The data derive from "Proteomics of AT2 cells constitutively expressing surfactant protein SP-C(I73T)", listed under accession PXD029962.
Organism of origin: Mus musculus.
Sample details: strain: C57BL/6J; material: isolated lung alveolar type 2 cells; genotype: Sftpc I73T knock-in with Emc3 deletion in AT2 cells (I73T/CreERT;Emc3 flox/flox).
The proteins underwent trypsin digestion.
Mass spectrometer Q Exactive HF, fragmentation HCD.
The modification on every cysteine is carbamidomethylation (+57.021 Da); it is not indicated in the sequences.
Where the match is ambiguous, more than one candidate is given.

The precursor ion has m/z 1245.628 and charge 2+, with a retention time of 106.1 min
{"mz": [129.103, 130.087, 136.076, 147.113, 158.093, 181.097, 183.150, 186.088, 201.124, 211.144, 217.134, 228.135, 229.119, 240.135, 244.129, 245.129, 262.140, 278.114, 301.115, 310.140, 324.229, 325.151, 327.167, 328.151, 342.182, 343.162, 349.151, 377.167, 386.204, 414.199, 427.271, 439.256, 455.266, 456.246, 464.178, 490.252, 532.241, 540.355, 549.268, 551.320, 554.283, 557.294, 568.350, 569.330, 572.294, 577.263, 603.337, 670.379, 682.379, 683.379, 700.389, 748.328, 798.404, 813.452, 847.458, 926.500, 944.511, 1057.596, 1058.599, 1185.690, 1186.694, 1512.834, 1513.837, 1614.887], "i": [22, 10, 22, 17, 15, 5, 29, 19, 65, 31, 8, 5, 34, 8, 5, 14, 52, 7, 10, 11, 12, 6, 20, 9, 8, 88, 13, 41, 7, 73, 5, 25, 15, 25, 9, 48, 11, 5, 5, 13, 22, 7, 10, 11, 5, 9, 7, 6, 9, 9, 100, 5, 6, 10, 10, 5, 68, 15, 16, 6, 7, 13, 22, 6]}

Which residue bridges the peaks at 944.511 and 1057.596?
The peaks are 113.085 apart, matching leucine or isoleucine (L/I) with residue mass 113.084.

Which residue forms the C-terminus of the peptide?
Residue: lysine (K).

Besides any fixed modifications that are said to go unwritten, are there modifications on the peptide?
None.

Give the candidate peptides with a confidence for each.
DINAYNGETPTEKLPFPIIDDK
Certainty: almost certain

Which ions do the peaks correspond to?
129.103 y1-H2O | 130.087 y1-NH3 | 136.076 imm Y | 147.113 y1 | 158.093 internal NA-CO | 183.150 internal LP-CO | 186.088 internal NA | 201.124 a2 | 211.144 internal LP | 217.134 internal PF-CO | 228.135 internal IN | 229.119 b2 | 244.129 y2-H2O | 245.129 internal PF | 262.140 y2 | 278.114 internal YN | 301.115 internal NGE | 310.140 internal ETP-H2O | 324.229 internal PII | 325.151 b3-H2O | 328.151 internal ETP | 342.182 internal PFP | 343.162 b3 | 349.151 internal NAY | 377.167 y3 | 386.204 a4 | 414.199 b4 | 439.256 internal PIID | 455.266 internal LPFP | 456.246 internal PTEK | 464.178 internal YNGE | 490.252 y4 | 549.268 a5 | 554.283 internal PIIDD | 568.350 internal PFPII | 569.330 internal PTEKL | 577.263 b5 | 603.337 y5 | 682.379 y6-H2O | 683.379 internal PFPIID | 700.389 y6 | 748.328 b7 | 847.458 y7 | 926.500 y8-H2O | 944.511 y8 | 1057.596 y9 | 1058.599 y9 iso1 | 1185.690 y10 | 1186.694 y10 iso1 | 1512.834 y13 | 1513.837 y13 iso1

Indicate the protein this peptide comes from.
Peroxiredoxin-6 (Prdx6, O08709), residues 85 to 106.

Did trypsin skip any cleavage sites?
Yes, 1: after K13.